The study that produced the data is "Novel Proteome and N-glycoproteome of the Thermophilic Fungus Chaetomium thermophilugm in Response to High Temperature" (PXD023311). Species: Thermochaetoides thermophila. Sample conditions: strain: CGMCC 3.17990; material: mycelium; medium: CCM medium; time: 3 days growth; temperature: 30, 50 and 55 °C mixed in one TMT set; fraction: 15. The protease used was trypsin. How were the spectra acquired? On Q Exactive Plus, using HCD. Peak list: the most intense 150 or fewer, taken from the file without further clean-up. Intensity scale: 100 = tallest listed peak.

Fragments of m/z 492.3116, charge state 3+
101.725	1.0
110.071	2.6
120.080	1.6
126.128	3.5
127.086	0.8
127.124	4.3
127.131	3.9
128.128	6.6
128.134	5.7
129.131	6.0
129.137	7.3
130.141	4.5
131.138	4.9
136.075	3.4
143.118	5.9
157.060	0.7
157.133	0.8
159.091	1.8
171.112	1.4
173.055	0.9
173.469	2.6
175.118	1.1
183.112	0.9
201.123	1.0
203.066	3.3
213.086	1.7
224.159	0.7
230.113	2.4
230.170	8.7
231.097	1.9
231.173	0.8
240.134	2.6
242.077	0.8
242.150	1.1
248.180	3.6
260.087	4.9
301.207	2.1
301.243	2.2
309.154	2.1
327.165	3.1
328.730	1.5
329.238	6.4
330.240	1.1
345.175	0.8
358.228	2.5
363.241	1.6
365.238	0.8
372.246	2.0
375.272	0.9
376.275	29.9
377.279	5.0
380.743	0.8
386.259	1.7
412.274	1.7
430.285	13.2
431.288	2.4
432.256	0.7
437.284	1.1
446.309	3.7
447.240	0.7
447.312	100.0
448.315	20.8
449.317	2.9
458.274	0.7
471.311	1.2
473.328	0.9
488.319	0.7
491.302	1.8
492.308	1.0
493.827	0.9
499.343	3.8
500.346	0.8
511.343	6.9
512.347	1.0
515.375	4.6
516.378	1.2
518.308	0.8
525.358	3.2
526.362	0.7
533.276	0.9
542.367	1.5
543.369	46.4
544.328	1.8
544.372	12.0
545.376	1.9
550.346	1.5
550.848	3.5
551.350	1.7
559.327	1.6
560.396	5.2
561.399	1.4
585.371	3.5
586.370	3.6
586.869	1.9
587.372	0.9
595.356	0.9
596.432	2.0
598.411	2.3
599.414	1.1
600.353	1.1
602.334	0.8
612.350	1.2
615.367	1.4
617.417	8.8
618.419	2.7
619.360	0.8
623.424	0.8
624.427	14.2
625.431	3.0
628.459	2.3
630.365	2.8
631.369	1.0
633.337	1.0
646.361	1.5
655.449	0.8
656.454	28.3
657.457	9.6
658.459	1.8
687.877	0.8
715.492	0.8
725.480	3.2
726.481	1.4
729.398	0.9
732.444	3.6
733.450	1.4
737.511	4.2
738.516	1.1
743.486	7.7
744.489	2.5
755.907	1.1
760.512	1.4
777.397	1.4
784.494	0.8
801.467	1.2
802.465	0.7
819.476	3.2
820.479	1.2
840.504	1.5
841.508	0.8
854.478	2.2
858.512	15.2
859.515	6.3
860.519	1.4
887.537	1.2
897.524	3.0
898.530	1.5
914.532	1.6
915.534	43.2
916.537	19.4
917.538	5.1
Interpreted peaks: 376.28: y1; 447.31: y2; 224.16: y2^2+; 560.40: y3; 617.42: y4; 732.44: y5; 819.48: y6; 329.24: b1; 430.29: b2; 543.37: b3; 656.45: b4; 743.49: b5; 858.51: b6; 915.53: b7; 801.47: y6-H2O; 458.27: y7-NH3^2+; 412.27: b2-H2O; 525.36: b3-H2O; 725.48: b5-H2O; 840.50: b6-H2O; 897.52: b7-H2O; 301.24: a1; 515.38: a3; 628.46: a4; 715.49: a5; 887.54: a7; 143.12: int. GI-CO; 171.11: int. GI; 173.06: int. DG; 183.11: int. LS-H2O; 201.12: int. LS; 203.07: int. SD; 242.08: int. SDG-H2O; 242.15: int. GIA; 260.09: int. SDG; 230.17: cleaved tag; 126.13: reporter ion; 127.12: reporter ion; 127.13: reporter ion; 128.13: reporter ion; 128.13: reporter ion; 129.13: reporter ion; 129.14: reporter ion; 130.14: reporter ion; 131.14: reporter ion; 231.17: cleaved tag isotope; 330.24: b1 isotope; 377.28: y1 isotope; 431.29: b2 isotope; 448.32: y2 isotope; 449.32: y2 2nd isotope; 516.38: a3 isotope; 526.36: b3-H2O isotope; 544.37: b3 isotope; 545.38: b3 2nd isotope; 561.40: y3 isotope; 618.42: y4 isotope; 657.46: b4 isotope; 658.46: b4 2nd isotope; 726.48: b5-H2O isotope; 733.45: y5 isotope; 744.49: b5 isotope; 802.47: y6-H2O isotope; 820.48: y6 isotope; 841.51: b6-H2O isotope; 859.52: b6 isotope; 860.52: b6 2nd isotope; 898.53: b7-H2O isotope; 916.54: b7 isotope; 917.54: b7 2nd isotope
Candidates, best first:
1. (+229.16)-VTLLSDGIAK(+229.16), 0.99
Modifications: a TMT 6/10/11-plex tag on the N-terminus and a TMT 6/10/11-plex tag on K10 | Calculated mass: 1473.9172 Da | Matched intensity: 78% | Cleavages seen: 9 of 9 | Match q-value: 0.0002 | Measured neutral mass: 1473.913 Da